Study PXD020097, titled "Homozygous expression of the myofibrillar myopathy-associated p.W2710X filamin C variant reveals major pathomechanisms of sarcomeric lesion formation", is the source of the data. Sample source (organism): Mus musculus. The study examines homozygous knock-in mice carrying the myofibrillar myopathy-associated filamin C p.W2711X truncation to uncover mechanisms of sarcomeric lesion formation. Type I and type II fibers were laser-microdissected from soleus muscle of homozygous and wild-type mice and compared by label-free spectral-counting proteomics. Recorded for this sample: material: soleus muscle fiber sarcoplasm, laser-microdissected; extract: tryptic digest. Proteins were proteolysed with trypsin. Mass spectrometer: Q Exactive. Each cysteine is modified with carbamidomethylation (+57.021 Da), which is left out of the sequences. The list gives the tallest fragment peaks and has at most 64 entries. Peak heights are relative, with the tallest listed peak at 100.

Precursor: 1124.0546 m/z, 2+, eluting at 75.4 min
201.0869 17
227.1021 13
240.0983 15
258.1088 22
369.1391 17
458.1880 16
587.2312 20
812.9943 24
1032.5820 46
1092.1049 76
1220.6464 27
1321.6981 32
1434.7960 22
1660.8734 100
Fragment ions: 1032.5820 y9; 1220.6464 y11 +ST; 1321.6981 y12 +T; 1434.7960 y13 +L; 1660.8734 y15 +PE; 201.0869 b2 +AE; 458.1880 b4 +EQ; 587.2312 b5 +E; 227.1021 EP internal; 240.0983 EQ-H2O internal; 258.1088 EQ internal
Putative IDs: {"AEEQEPELTSTPNFVVEVTK": 0.90}
Modifications: none
Precursor error: -0.3 ppm
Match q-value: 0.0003
Source protein: Complement component 1 Q subcomponent-binding protein, mitochondrial (C1qbp, Q8R5L1)
Residues: 153-172
Organism: Mus musculus
Residues the ladder does not order: A1-E2, E3-Q4, P6-E7, S10-T11, P12-K20